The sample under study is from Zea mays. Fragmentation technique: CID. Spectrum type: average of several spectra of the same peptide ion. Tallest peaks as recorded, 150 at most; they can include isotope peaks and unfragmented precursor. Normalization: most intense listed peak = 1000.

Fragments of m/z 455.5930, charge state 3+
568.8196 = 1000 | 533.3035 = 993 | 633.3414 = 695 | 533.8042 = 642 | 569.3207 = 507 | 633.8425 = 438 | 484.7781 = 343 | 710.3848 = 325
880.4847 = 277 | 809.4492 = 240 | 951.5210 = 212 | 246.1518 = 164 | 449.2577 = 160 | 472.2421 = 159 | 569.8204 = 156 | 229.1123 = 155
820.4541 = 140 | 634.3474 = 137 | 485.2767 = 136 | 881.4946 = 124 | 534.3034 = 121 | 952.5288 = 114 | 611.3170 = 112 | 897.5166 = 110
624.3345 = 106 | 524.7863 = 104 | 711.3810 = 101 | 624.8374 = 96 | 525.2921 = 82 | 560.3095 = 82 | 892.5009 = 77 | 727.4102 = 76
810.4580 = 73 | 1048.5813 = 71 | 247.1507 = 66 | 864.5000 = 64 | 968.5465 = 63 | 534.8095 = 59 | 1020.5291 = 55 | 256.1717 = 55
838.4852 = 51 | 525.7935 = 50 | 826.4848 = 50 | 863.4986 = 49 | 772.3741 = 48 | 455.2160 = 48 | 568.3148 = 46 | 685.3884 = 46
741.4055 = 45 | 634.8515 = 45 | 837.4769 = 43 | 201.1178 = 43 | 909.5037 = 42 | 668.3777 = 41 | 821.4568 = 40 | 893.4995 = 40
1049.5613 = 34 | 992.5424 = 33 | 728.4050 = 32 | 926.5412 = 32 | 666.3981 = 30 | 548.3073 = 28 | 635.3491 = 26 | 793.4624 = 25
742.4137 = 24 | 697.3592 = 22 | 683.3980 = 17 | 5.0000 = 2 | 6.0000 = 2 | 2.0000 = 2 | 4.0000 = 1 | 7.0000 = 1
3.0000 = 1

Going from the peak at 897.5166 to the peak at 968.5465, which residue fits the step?
Taking the difference yields 71.0299, in agreement with alanine (A), residue mass 71.0371.

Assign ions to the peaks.
246.1518 y2 +AR, 472.2421 y4 +PE, 727.4102 y6 +VR, 826.4848 y7 +V, 897.5166 y8 +A, 449.2577 y8^2, 968.5465 y9 +A, 484.7781 y9^2, 533.3035 y10^2 +P, 568.8196 y11^2 +A, 633.3414 y12^2 +E, 229.1123 b2 +VE, 560.3095 b11^2, 611.3170 y5-NH3, 710.3848 y6-NH3, 809.4492 y7-NH3, 880.4847 y8-NH3, 951.5210 y9-NH3, 1048.5813 y10-NH3, 524.7863 y10-NH3^2, 624.3345 y12-H2O^2, 201.1178 a2, 256.1717 int VR, 247.1507 y2+i, 485.2767 y9^2+i, 525.2921 y10-NH3^2+i, 525.7935 y10-NH3^2+2i, 533.8042 y10^2+i, 534.3034 y10^2+2i, 534.8095 y10^2+3i, 569.3207 y11^2+i, 569.8204 y11^2+2i, 624.8374 y12-H2O^2+i, 633.8425 y12^2+i, 634.3474 y12^2+2i, 634.8515 y12^2+3i, 711.3810 y6-NH3+i, 728.4050 y6+i, 810.4580 y7-NH3+i, 881.4946 y8-NH3+i, 952.5288 y9-NH3+i

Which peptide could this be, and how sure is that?
VEAPAAVVRPEAR
Estimated confidence: near certain, 99%

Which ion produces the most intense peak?
mz=568.8196; ion=y11^2; description=the last 11 residues (APAAVVRPEAR), charge 2+